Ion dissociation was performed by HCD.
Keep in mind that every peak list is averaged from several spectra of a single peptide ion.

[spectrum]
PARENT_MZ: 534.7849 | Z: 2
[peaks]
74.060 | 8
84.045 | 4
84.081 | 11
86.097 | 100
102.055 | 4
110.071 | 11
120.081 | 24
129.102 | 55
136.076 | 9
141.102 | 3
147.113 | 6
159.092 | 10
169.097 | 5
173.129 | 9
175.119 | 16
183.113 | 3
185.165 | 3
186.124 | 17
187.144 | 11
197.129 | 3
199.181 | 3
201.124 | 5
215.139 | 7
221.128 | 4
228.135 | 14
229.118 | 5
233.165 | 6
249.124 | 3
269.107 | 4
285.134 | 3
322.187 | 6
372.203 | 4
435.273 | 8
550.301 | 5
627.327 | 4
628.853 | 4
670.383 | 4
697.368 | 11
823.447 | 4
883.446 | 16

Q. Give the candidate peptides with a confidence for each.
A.
#1 GKWFDLFR 99%

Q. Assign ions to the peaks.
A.
- imm(K-NH3), 84.08
- imm(L/I), 86.10
- imm(F), 120.08
- imm(W), 159.09
- b2-NH3, 169.10
- y1, 175.12
- b2, 186.12
- DL-CO internal, 201.12
- DL internal, 229.12
- y2, 322.19
- b3, 372.20
- y3, 435.27
- y4, 550.30
- y5, 697.37
- y6, 883.45

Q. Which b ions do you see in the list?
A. b2 and b3.

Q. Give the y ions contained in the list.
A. y1, y2, y3, y4, y5 and y6.

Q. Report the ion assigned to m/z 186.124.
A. The ion observed at m/z 186.124 is b2. It represents the first 2 residues (GK), charge 1+.

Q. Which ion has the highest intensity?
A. That peak, m/z 86.097, is imm(L/I): the immonium ion of leucine or isoleucine.